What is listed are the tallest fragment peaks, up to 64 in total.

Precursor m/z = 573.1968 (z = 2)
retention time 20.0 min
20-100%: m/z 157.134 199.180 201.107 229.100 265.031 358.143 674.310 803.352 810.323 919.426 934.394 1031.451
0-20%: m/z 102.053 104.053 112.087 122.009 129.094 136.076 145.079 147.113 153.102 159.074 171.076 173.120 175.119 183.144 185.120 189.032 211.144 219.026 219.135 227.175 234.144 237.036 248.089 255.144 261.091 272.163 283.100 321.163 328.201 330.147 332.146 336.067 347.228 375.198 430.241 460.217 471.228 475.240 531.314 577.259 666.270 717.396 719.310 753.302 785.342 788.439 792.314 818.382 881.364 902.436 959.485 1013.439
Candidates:
1. C(mmts)DAGSC(mmts)SGTPR [99%]
PTMs: methylthio (MMTS) blocking on C1 and methylthio (MMTS) blocking on C6
Molecular formula: C40H68N14O17S4
Calculated mass: 1144.3770 Da
Matched intensity: 18%
Backbone bonds with an ion: 6 of 10
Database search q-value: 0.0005
Precursor neutral mass: 1144.379 Da
Peptide ends: one end was not made by the enzyme
Order not fixed by the main ion series: C1-D2, C6-S7, G8-P10
Peaks accounted for:
175.119  y1
430.241  y4
666.270  y6
753.302  y7
810.323  y8
881.364  y9
265.031  b2
336.067  b3
255.144  y2-NH3
792.314  y8-H2O
122.009  a1
237.036  a2
112.087  immonium R-NH3

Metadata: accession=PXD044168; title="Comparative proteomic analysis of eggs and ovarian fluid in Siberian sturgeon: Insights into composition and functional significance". Source organism: Acipenser baerii. The protein sample was treated with trypsin for digestion. Spectra from Orbitrap Exploris 480.